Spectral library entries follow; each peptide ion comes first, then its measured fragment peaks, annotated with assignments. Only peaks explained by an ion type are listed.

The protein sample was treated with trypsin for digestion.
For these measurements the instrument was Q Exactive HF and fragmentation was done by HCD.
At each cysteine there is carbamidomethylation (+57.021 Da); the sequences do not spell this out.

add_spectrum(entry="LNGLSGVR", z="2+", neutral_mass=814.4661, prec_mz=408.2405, peak_list=[(175.119,285,"y1"),(200.139,136,"a2"),(211.108,199,"b2-NH3"),(228.135,149,"b2"),(285.155,228,"b3"),(314.181,94,"y3-NH3"),(331.209,87,"y3"),(418.240,1000,"y4"),(531.323,170,"y5"),(588.346,997,"y6"),(685.362,204,"y7-NH3"),(702.390,651,"y7")])
Reliability: 99%

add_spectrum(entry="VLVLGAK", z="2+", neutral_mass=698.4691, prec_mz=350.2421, peak_list=[(101.071,11,"GA-CO internal"),(129.066,12,"GA internal"),(129.103,302,"y1-H2O"),(130.086,105,"y1-NH3"),(143.118,11,"LG-CO internal"),(147.113,258,"y1"),(171.113,13,"LG internal"),(185.165,1000,"a2"),(200.140,33,"y2-H2O"),(213.160,382,"b2"),(218.150,93,"y2"),(242.150,31,"LGA internal"),(244.166,11,"y5²⁺"),(257.160,11,"y3-H2O"),(270.181,158,"VLG internal"),(275.171,507,"y3"),(312.229,24,"b3"),(341.219,69,"VLGA internal"),(383.265,10,"LVLG internal"),(388.255,456,"y4"),(487.324,819,"y5"),(600.409,412,"y6")])
Reliability: 99%

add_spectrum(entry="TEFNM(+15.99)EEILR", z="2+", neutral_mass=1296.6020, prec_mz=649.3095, peak_list=[(102.055,91,"imm(E)"),(120.081,746,"imm(F)"),(175.118,507,"y1"),(203.102,1000,"a2"),(231.097,821,"b2"),(262.118,83,"FN internal"),(288.202,289,"y2"),(360.154,89,"b3-H2O"),(378.166,64,"b3"),(401.286,264,"y3"),(409.152,59,"FNM(+15.99) internal"),(530.329,248,"y4"),(659.370,404,"y5"),(742.406,225,"y6-CH4SO"),(788.395,66,"y6-H2O"),(806.404,266,"y6"),(856.450,410,"y7-CH4SO"),(903.429,62,"y7-NH3"),(920.447,379,"y7"),(1003.518,631,"y8-CH4SO"),(1067.514,407,"y8")])
Reliability: 99%

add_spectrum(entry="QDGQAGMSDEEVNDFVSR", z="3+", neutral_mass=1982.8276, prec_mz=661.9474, peak_list=[(101.071,53,"a1"),(102.055,247,"imm(E)"),(104.053,115,"imm(M)"),(120.080,174,"imm(F)"),(175.070,53,"SD-CO internal"),(175.118,269,"y1"),(186.087,75,"GQ internal"),(203.065,152,"SD internal"),(214.118,51,"VN internal"),(217.081,63,"DE-CO internal"),(227.065,55,"b2-NH3"),(230.076,69,"ND internal"),(241.081,74,"EE-H2O internal"),(245.076,101,"DE internal"),(245.123,82,"y2-NH3"),(259.091,114,"EE internal"),(262.150,349,"y2"),(283.102,78,"b3-H2O"),(301.112,102,"b3"),(332.108,83,"SDE internal"),(356.107,51,"DEE-H2O internal"),(361.218,219,"y3"),(372.149,92,"DGQA internal"),(374.117,68,"DEE internal"),(377.143,66,"NDF internal"),(411.160,58,"b4-H2O"),(412.144,118,"b4-NH3"),(429.171,126,"b4"),(461.149,67,"SDEE internal"),(482.197,61,"b5-H2O"),(483.180,159,"b5-NH3"),(500.208,85,"b5"),(508.285,538,"y4"),(539.220,55,"b6-H2O"),(540.202,228,"b6-NH3"),(557.229,180,"b6"),(623.311,343,"y5"),(670.259,89,"b7-H2O"),(671.245,73,"b7-NH3"),(688.267,78,"b7"),(720.328,138,"y6-NH3"),(737.354,1000,"y6"),(819.393,81,"y7-NH3"),(836.421,527,"y7"),(872.313,60,"b9-H2O"),(890.326,123,"b9"),(947.453,69,"y8-H2O"),(948.443,81,"y8-NH3"),(965.465,253,"y8"),(1001.355,56,"b10-H2O"),(1076.497,67,"y9-H2O"),(1094.505,98,"y9"),(1130.396,69,"b11-H2O"),(1148.410,83,"b11"),(1209.528,51,"y10")])
Reliability: 99%

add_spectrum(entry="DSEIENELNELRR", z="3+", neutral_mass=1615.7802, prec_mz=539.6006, peak_list=[(102.055,284,"imm(E)"),(175.071,445,"a2"),(175.118,230,"y1"),(185.055,209,"b2-H2O"),(189.086,70,"SE-CO internal"),(199.071,142,"SE-H2O internal"),(203.065,194,"b2"),(215.138,205,"EI-CO internal"),(217.081,63,"SE internal"),(226.081,59,"EN-H2O internal"),(228.133,219,"LN internal"),(243.132,76,"EI internal"),(244.092,71,"EN internal"),(314.096,313,"b3-H2O"),(332.107,107,"b3"),(344.197,45,"y5²⁺"),(357.175,68,"IEN internal"),(400.738,179,"y6²⁺"),(444.302,49,"y3"),(465.259,78,"y7²⁺"),(513.768,55,"y8-NH3²⁺"),(522.281,445,"y8²⁺"),(556.319,40,"y4-NH3"),(577.796,195,"y9-H2O²⁺"),(586.802,868,"y9²⁺"),(634.835,36,"y10-NH3²⁺"),(643.344,1000,"y10²⁺"),(670.359,116,"y5-NH3"),(698.859,221,"y11-H2O²⁺"),(707.864,500,"y11²⁺"),(751.378,82,"y12²⁺"),(783.442,78,"y6-NH3"),(912.485,40,"y7-NH3"),(1026.527,47,"y8-NH3")])
Reliability: 99%

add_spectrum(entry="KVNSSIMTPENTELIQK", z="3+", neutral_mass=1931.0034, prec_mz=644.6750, peak_list=[(101.071,226,"imm(Q)"),(104.053,264,"imm(M)"),(129.102,1000,"y1-H2O"),(130.086,292,"y1-NH3"),(147.112,581,"y1"),(258.144,368,"y2-NH3"),(275.171,337,"y2"),(341.146,212,"PEN internal"),(431.231,202,"b8²⁺"),(458.222,179,"NTEL internal"),(501.337,269,"y4"),(527.282,295,"y9-H2O²⁺"),(527.776,224,"y9-NH3²⁺"),(536.285,521,"y9²⁺"),(629.360,468,"b6"),(630.376,183,"y5"),(684.318,219,"PENTEL internal"),(707.340,659,"b13-H2O²⁺"),(760.398,475,"b7"),(820.427,796,"b15-H2O²⁺"),(845.471,352,"y7"),(861.438,330,"b8"),(974.508,284,"y8"),(1054.548,179,"y9-NH3"),(1071.567,685,"y9")])
Reliability: 99%